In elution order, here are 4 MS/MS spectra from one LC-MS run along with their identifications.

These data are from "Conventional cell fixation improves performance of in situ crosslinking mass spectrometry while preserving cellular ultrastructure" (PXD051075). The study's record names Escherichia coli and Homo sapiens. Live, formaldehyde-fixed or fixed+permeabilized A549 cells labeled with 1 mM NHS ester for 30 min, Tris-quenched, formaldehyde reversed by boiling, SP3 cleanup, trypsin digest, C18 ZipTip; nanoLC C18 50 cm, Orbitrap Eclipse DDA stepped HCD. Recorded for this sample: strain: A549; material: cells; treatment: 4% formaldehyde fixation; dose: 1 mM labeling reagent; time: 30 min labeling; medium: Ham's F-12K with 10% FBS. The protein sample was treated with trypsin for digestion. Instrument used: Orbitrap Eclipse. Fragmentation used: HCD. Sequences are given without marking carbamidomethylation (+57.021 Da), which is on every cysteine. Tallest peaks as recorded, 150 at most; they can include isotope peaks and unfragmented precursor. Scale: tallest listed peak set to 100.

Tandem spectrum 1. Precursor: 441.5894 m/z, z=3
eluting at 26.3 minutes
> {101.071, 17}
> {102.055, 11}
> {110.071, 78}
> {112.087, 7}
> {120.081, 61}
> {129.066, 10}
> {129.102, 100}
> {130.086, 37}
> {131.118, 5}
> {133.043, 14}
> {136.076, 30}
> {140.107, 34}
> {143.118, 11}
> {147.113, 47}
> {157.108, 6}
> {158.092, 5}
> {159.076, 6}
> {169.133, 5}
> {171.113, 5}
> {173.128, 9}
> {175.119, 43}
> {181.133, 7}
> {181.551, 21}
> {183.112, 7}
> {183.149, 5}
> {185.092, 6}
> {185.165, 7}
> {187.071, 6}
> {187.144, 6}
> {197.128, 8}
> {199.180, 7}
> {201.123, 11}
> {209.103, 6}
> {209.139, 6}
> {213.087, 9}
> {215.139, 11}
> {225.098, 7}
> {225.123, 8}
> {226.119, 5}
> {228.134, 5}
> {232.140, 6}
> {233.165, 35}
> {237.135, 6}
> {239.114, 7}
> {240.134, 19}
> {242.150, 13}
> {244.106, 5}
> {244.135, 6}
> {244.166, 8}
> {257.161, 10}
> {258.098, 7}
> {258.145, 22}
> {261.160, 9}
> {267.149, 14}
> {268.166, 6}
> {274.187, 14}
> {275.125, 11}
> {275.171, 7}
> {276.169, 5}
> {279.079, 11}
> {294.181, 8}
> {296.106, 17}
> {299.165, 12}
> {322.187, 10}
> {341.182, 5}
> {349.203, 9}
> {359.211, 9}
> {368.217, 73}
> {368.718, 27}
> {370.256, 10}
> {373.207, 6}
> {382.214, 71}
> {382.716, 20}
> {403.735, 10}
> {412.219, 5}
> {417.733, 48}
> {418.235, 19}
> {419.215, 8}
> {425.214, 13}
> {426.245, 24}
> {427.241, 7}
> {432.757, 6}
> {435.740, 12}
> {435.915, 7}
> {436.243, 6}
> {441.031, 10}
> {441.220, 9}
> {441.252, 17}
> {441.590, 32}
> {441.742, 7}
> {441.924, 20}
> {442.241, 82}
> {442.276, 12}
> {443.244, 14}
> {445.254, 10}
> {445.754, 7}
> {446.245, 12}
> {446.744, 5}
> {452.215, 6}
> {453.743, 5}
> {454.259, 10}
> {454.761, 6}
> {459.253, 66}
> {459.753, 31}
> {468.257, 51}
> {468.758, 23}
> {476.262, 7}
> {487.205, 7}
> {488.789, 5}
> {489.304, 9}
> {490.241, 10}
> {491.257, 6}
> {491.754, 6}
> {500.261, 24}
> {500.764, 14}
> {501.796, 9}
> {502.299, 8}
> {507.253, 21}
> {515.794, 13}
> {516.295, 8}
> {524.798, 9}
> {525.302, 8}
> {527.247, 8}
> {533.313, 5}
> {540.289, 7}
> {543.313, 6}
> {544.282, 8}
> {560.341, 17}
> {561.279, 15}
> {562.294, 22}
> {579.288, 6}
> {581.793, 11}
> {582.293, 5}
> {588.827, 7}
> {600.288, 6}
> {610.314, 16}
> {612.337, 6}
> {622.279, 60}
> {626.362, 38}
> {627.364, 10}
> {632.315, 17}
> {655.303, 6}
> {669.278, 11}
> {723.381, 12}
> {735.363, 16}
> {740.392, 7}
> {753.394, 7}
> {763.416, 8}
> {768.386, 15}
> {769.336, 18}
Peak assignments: y1 (147.113); y2 (275.171); y4 (489.304); y5 (560.341); y6++ (349.203); b5 (626.362); b6 (763.416); b6++ (382.214); b7++ (417.733); b8++ (468.257); b9++ (524.798); b10++ (588.827); y1-H2O (129.102); y1-NH3 (130.086); y2-H2O (257.161); y2-NH3 (258.145); y5-NH3 (543.313); b4-NH3 (425.214); b6-H2O++ (373.207); b8-H2O++ (459.253); b9-H2O++ (515.794); precursor-NH3+++ (435.915); precursor+++ (441.590); Q immonium (101.071); H immonium (110.071); R-NH3 immonium (112.087); b6++ M+1 (382.716); b7++ M+1 (418.235); precursor+++ M+1 (441.924); b8-H2O++ M+1 (459.753); b8++ M+1 (468.758); b9-H2O++ M+1 (516.295); b9++ M+1 (525.302); b5 M+1 (627.364)
Sequence: RLGDK(+56.03)HATLQK - 0.90
Precursor error: -0.2 ppm | Share of listed intensity explained: 38% | Source protein: Transcription intermediary factor 1-beta (TRIM28, Q13263)

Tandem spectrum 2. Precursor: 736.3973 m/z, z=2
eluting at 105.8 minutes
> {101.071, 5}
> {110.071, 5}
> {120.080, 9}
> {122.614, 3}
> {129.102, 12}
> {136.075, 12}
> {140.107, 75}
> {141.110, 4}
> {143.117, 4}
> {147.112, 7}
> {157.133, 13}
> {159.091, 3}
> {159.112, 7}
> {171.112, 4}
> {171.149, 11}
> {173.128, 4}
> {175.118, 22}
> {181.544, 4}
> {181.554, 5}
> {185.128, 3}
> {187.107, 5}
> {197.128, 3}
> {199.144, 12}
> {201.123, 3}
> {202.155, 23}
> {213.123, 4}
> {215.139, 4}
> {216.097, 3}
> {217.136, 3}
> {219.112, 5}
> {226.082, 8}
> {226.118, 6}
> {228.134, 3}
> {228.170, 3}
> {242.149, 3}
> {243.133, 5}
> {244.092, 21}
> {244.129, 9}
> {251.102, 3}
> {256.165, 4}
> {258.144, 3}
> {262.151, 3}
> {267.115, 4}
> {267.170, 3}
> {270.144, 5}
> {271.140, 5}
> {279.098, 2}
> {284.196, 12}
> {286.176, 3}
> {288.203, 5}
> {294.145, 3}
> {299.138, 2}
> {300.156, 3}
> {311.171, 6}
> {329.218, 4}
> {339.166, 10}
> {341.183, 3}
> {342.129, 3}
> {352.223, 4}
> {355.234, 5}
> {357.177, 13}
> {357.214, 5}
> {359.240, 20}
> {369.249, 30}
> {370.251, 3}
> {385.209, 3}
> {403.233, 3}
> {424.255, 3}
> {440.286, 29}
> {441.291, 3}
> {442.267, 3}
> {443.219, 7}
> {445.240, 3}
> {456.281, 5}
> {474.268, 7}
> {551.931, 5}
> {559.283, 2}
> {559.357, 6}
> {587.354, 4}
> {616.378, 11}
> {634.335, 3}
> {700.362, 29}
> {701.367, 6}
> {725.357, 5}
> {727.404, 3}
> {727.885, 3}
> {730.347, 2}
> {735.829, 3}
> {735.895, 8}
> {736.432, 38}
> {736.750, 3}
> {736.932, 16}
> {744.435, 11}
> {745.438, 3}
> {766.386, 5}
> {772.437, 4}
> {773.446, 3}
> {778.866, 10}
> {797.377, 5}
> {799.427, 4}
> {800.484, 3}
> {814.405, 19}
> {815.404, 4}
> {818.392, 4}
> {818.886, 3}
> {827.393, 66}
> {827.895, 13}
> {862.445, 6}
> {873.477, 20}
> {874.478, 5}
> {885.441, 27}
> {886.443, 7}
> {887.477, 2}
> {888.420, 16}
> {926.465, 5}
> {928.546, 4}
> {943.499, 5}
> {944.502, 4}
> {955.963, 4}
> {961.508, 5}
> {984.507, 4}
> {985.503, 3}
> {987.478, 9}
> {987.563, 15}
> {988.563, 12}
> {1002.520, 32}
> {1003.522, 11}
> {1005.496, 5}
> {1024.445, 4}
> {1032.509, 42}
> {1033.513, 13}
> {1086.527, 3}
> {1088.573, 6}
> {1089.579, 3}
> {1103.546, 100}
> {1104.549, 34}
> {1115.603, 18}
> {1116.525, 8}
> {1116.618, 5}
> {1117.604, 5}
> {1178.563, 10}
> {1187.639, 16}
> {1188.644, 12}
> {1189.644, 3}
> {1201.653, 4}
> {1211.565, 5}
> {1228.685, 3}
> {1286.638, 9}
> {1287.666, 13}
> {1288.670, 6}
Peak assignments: y1 (175.118); y2 (288.203); y3 (359.240); y4 (474.268); y6 (700.362); y7 (814.405); y8 (885.441); y9 (1032.509); y10 (1103.546); y11 (1287.666); b2 (369.249); b3 (440.286); b4 (587.354); b6 (772.437); y7-NH3 (797.377); y10-NH3 (1086.527); b2-NH3 (352.223); a1 (157.133); a4 (559.357); a6 (744.435); precursor-NH3++ (727.885); int. DAL (300.156); int. PED (342.129); int. K(+56.03)AF (403.233); F immonium (120.080); b2 M+1 (370.251); b3 M+1 (441.291); y6 M+1 (701.367); a6 M+1 (745.438); b6 M+1 (773.446); y7 M+1 (815.404); y8 M+1 (886.443); y9 M+1 (1033.513); y10 M+1 (1104.549); y11 M+1 (1288.670)
Sequence: K(+56.03)K(+56.03)AFANPEDALR - 0.85
Precursor error: -2.1 ppm | Share of listed intensity explained: 36% | Source protein: Prostaglandin E synthase (PTGES, O14684)

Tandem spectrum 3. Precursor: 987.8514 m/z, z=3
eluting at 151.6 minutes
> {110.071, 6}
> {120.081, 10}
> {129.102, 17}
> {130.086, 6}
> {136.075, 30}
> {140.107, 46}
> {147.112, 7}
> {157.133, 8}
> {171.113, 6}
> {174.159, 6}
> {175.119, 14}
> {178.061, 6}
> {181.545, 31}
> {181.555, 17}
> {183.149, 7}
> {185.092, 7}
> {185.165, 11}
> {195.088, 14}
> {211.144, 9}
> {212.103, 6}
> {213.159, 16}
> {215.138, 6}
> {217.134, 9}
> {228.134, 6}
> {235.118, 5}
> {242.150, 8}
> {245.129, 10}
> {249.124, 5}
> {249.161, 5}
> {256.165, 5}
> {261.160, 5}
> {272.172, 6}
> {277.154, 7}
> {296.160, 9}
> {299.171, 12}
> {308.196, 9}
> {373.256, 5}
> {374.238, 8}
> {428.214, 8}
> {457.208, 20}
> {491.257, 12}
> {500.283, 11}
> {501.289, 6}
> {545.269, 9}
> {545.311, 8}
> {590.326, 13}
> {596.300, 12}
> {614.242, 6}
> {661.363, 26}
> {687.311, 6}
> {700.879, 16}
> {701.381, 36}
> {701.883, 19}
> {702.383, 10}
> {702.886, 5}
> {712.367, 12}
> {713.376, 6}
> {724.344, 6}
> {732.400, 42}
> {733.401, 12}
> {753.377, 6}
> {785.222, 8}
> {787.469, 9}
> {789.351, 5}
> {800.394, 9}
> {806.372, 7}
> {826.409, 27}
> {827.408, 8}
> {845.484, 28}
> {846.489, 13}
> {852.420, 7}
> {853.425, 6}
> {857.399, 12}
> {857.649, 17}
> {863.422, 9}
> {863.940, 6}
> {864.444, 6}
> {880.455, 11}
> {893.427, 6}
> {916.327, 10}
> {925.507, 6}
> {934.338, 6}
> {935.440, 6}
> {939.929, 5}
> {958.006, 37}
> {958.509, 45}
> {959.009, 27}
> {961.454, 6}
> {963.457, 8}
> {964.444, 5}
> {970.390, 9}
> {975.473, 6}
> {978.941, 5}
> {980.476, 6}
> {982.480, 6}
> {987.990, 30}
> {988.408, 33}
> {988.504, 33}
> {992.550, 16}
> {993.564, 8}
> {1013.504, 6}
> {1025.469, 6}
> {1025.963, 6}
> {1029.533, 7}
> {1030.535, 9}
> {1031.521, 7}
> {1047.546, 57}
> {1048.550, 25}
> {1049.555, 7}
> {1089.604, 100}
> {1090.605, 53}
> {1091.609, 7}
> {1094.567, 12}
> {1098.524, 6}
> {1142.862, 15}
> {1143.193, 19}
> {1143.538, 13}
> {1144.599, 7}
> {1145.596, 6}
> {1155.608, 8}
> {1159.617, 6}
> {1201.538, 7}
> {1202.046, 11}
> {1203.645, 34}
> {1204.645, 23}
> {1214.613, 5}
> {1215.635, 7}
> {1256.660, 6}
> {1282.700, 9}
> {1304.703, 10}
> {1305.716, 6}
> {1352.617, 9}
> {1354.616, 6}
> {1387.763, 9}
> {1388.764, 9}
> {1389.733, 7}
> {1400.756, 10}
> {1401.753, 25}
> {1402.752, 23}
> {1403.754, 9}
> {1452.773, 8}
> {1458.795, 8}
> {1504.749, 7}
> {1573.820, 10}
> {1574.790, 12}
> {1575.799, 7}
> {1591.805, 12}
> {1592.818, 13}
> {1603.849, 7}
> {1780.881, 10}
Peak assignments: y1 (175.119); y4 (491.257); y5 (590.326); y6 (661.363); y7 (732.400); y8 (845.484); y9 (992.550); y10 (1089.604); y10++ (545.311); y11 (1203.645); y12 (1387.763); y13 (1458.795); y14 (1573.820); y17++ (958.006); b7 (863.422); b8 (1047.546); b9 (1144.599); b13 (1574.790); b8-H2O (1029.533); int. AAV (242.150); int. LAA (256.165); int. PPFD (457.208); int. PFLAA (500.283); int. PPFDAK(+56.03) (712.367); F immonium (120.081); Y immonium (136.075); int. PFLAA M+1 (501.289); int. PPFDAK(+56.03) M+1 (713.376); y7 M+1 (733.401); y8 M+1 (846.489); y17++ M+1 (958.509); y17++ M+2 (959.009); b8 M+1 (1048.550); b8 M+2 (1049.555); y10 M+1 (1090.605); y10 M+2 (1091.609); b9 M+1 (1145.596); y11 M+1 (1204.645); y12 M+1 (1388.764); b13 M+1 (1575.799)
Sequence: LKSYENQK(+56.03)PPFDAK(+56.03)NPFLAAVTTNR - 0.90
Precursor error: -2.4 ppm | Share of listed intensity explained: 41% | Source protein: NADPH--cytochrome P450 reductase (POR, P16435)

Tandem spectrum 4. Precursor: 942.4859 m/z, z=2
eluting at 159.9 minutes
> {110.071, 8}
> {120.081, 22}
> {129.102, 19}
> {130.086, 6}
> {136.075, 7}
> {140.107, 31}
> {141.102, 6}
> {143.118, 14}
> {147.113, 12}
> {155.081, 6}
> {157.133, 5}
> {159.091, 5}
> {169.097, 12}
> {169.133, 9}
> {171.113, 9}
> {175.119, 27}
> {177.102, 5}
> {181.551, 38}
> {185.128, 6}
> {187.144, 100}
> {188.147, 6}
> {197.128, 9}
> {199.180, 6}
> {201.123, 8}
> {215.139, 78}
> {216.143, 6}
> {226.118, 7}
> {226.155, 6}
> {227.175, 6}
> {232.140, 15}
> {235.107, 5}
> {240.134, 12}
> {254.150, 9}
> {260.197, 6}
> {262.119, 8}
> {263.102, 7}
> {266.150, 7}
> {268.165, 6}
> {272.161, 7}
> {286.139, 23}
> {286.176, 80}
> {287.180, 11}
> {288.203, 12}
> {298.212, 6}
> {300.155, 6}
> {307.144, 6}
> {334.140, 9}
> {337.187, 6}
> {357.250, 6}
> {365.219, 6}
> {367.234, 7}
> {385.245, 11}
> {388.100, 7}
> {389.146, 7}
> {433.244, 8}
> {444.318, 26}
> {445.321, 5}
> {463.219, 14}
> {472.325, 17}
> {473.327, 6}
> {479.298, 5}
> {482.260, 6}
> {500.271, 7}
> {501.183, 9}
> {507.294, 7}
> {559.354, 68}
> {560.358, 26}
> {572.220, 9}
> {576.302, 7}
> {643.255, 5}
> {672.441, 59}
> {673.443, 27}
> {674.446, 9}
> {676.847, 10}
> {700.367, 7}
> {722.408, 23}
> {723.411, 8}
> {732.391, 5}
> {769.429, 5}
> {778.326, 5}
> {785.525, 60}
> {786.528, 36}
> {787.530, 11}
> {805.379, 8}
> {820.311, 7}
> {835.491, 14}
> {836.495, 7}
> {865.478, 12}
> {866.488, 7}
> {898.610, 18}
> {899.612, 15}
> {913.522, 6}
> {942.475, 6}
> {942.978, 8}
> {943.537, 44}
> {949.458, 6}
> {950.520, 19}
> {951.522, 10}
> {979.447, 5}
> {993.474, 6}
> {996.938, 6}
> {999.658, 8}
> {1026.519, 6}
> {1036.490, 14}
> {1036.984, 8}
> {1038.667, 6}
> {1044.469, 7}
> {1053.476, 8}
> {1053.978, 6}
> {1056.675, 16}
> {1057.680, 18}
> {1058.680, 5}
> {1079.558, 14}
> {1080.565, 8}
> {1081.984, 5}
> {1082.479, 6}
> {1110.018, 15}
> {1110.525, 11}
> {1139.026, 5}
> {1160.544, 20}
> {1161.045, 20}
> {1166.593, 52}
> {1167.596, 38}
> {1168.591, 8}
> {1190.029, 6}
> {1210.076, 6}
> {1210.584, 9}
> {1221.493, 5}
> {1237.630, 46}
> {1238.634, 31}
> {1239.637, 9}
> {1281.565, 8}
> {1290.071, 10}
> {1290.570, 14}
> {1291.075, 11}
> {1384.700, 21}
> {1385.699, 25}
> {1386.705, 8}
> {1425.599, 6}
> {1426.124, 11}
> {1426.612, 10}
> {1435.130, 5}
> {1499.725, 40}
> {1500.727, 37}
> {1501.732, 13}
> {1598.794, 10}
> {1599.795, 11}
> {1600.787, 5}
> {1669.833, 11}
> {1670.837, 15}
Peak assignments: y1 (147.113); y2 (260.197); y3 (444.318); y5 (722.408); y6 (835.491); y7 (950.520); y8 (1079.558); y9 (1166.593); y10 (1237.630); y11 (1384.700); y12 (1499.725); y13 (1598.794); y14 (1669.833); b2 (215.139); b3 (286.176); b4 (385.245); b5 (500.271); y1-H2O (129.102); y1-NH3 (130.086); b2-H2O (197.128); b3-H2O (268.165); b4-H2O (367.234); b5-H2O (482.260); b7-H2O (700.367); a2 (187.144); a4 (357.250); int. AV-CO (143.118); int. IA-CO (157.133); int. AV (171.113); int. IA (185.128); int. DF-CO (235.107); int. DF (263.102); int. DK(+56.03)-CO (272.161); int. AVD (286.139); int. K(+56.03)I (298.212); int. DK(+56.03) (300.155); int. DFA (334.140); int. YDK(+56.03) (463.219); int. IYDK(+56.03) (576.302); F immonium (120.081); Y immonium (136.075); a2 M+1 (188.147); b2 M+1 (216.143); b3 M+1 (287.180); y3 M+1 (445.321); y5 M+1 (723.411); y6 M+1 (836.495); y7 M+1 (951.522); y8 M+1 (1080.565); y9 M+1 (1167.596); y9 M+2 (1168.591); y10 M+1 (1238.634); y10 M+2 (1239.637); y11 M+1 (1385.699); y11 M+2 (1386.705); y12 M+1 (1500.727); y12 M+2 (1501.732); y13 M+1 (1599.795); y13 M+2 (1600.787); y14 M+1 (1670.837)
Sequence: TIAVDFASEDIYDK(+56.03)IK - 0.90
Precursor error: +0.4 ppm | Share of listed intensity explained: 49% | Source protein: Very-long-chain 3-oxoacyl-CoA reductase (HSD17B12, Q53GQ0)